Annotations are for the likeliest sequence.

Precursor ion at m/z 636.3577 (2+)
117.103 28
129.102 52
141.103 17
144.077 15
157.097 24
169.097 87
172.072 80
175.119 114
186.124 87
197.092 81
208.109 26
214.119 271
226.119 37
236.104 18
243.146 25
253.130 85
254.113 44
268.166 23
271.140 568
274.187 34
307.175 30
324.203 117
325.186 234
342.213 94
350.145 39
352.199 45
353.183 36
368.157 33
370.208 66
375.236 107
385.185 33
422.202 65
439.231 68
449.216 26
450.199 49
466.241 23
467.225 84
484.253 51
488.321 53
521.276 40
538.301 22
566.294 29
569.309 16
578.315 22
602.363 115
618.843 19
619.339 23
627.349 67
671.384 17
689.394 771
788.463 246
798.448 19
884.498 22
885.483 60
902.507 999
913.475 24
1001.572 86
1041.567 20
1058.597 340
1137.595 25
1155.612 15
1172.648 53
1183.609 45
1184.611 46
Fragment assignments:
GV-CO internal 129.102
NG-CO internal 144.077
GV internal 157.097
NG internal 172.072
y1 175.119
a2 186.124
b2-NH3 197.092
b2 214.119
a3 243.146
b3-H2O 253.130
b3-NH3 254.113
b3 271.140
y2 274.187
a4 342.213
b4-H2O 352.199
b4-NH3 353.183
b4 370.208
y3 375.236
NGVN internal 385.185
b5-H2O 466.241
b5-NH3 467.225
b5 484.253
y4 488.321
b6-NH3 566.294
y11-NH3++ 578.315
y5 602.363
p-H2O++ 627.349
y6-H2O 671.384
y6 689.394
y7 788.463
y8-H2O 884.498
y8-NH3 885.483
y8 902.507
y9 1001.572
y10-NH3 1041.567
y10 1058.597
y11-NH3 1155.612
y11 1172.648
Best hit: VNGVNVSNITVR - 99%
Mods: none
From protein: BON domain protein (C7S16_1878, A0AAW9D160)
Protein positions: 88-99
Observed mass: 1270.701 Da
Order taken from the database: none

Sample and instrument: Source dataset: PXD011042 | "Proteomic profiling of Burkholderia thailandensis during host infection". Species in the dataset: Homo sapiens and Burkholderia thailandensis. The study applies BONCAT labelling (azidonorleucine incorporated through an engineered methionyl-tRNA synthetase, then biotin click chemistry and streptavidin enrichment) to Burkholderia thailandensis. It profiles the bacterial proteome during infection of A549 human lung epithelial cells and compares it with bacterial monoculture in LB. Input lysates and enriched eluates were analysed, with three biological replicates per condition for the quantitative comparison. Sample conditions: extract: total lysate (input); fraction: gel band 10. Proteolysis: trypsin. The peptides were measured on Q Exactive.